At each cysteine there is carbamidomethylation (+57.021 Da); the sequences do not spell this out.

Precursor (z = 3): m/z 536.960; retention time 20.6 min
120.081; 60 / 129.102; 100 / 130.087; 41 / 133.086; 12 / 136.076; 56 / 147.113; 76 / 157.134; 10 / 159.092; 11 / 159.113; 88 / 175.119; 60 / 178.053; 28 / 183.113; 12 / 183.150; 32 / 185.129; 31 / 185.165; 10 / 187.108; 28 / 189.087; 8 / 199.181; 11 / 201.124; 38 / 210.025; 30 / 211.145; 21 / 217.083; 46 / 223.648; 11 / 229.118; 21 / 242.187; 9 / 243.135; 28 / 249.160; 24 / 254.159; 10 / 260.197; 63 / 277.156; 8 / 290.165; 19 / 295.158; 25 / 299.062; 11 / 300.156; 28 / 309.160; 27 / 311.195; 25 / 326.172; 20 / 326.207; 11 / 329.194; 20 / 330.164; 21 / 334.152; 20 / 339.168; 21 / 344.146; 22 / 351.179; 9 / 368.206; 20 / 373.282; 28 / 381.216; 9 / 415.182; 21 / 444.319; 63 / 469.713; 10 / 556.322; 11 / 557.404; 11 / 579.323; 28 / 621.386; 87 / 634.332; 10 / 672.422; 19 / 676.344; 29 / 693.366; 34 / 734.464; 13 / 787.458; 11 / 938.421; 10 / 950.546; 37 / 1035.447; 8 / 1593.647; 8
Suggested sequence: NPRPLDEDDIALLK
ID confidence: 99%
Runners-up: nothing close
Formula: C70H117N19O24
Bonds covered: 8 of 13
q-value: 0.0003
Measured neutral mass: 1607.858 Da
What each peak is:
m/z 129.102: y1-H2O+
m/z 130.087: y1-NH3+
m/z 147.113: y1+
m/z 242.187: y2-H2O+
m/z 260.197: y2+
m/z 300.156: internal DIA
m/z 326.172: internal PLD
m/z 344.146: internal DDI
m/z 351.179: b3-NH3+
m/z 368.206: b3+
m/z 373.282: y3+
m/z 415.182: internal DDIA
m/z 444.319: y4+
m/z 557.404: y5+
m/z 579.323: internal PRPLD
m/z 676.344: b6-NH3+
m/z 693.366: b6+
m/z 787.458: y7+
m/z 1035.447: b9-NH3+

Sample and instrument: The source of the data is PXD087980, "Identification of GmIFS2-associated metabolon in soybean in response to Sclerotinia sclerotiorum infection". Species sampled: Glycine max. The study looks for proteins that associate with soybean isoflavone synthase 2 (GmIFS2) in stems infected with Sclerotinia sclerotiorum, to characterise the isoflavonoid metabolon linked to glyceollin biosynthesis. GmIFS2-YFP transgenic plants were pulled down with anti-GFP beads and compared with wild-type extracts spiked with recombinant YFP, with three biological replicates per group. Recorded for this sample: strain: Williams 82; material: stem; genotype: GmIFS2-YFP transgenic; treatment: Sclerotinia sclerotiorum infection; extract: anti-GFP co-immunoprecipitation. Cleaved with trypsin. Measured on Q Exactive.